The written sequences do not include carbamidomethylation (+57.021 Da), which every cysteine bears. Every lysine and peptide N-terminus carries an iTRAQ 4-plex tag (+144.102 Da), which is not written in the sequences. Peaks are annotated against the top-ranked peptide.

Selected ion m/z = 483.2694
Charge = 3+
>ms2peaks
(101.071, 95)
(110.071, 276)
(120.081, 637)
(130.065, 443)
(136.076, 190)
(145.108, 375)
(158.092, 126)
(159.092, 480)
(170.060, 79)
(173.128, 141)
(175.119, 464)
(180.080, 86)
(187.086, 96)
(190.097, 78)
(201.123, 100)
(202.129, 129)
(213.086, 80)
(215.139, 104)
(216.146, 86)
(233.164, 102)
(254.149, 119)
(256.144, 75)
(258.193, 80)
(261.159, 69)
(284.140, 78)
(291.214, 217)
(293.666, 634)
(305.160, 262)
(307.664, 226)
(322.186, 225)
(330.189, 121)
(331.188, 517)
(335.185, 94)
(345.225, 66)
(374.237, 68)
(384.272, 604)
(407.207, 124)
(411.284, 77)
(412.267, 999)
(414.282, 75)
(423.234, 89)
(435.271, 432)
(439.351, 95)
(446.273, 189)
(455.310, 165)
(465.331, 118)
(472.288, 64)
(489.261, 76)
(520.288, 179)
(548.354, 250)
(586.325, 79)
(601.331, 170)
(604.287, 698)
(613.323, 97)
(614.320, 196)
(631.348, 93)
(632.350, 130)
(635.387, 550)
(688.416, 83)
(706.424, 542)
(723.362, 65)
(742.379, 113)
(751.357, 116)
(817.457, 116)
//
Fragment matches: 175.12: y1, 322.19: y2, 435.27: y3, 548.35: y4, 635.39: y5, 706.42: y6, 331.19: b1, 614.32: b3, 742.38: b4, 158.09: y1-NH3, 305.16: y2-NH3, 688.42: y6-H2O, 817.46: y7-NH3, 586.33: a3, 101.07: imm(Q), 120.08: imm(F), 159.09: imm(W), 145.11: whole tag
Candidate peptides:
- WPWQASLIFR [confident, 99%]
Modifications: only the fixed ones
Elemental formula: C69[13C]3H102N17[15N]O14
Theoretical neutral mass: 1446.7894 Da
Error: -2.1 ppm
Matched intensity: 41%
Bonds covered: 8 of 9
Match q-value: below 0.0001
Source protein: Inactive serine protease 39 (Prss39, O70169)
Residues: 79-88
Protein's organism: Mus musculus
Precursor neutral mass: 1446.786 Da
Order not shown by the fragments: P2-W3

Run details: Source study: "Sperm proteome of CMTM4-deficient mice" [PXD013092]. The sample was sourced from Mus musculus. The sample: material: sperm; itraq mix: Cmtm4 knockout and wild type. The protein sample was treated with trypsin for digestion. Spectra were acquired on Q Exactive.